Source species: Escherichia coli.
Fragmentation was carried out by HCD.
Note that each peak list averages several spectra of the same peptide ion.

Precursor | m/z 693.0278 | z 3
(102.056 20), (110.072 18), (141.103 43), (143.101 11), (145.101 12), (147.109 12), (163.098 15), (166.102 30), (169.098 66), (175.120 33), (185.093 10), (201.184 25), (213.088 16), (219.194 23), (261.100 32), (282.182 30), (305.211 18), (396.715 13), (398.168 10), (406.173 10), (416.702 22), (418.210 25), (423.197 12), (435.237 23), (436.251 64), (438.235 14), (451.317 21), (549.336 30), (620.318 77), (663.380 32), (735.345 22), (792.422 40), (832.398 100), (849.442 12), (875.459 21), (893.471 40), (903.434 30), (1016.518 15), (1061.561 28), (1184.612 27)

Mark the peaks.
immonium E (102.056), int(PA-CO) (141.103), int(PA) (169.098), y1 (175.120), int(PD-CO) (185.093), int(PD) (213.088), int(PAL) (282.182), cleaved tag (305.211), int(PDGQ) (398.168), y7 2+ (416.702), y3-NH3 (418.210), y3 (435.237), b1 (436.251), b2 (549.336), y5 (620.318), b3 (663.380), y6 (735.345), b4 (792.422), y7 (832.398), b5-H2O (875.459), b5 (893.471), y8 (903.434), y9 (1016.518), b7 (1061.561), y11 (1184.612)

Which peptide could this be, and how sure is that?
(itraq8)-MLNETPALAPDGQPYR (99%)

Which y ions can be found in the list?
y1, y3, y5, y6, y7, y8, y9 and y11.

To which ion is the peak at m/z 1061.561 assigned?
m/z 1061.561: b7, the first 7 residues (MLNETPA), charge 1+.

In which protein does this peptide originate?
Aldose 1-epimerase (galM, P0A9C3), residues 1 to 16.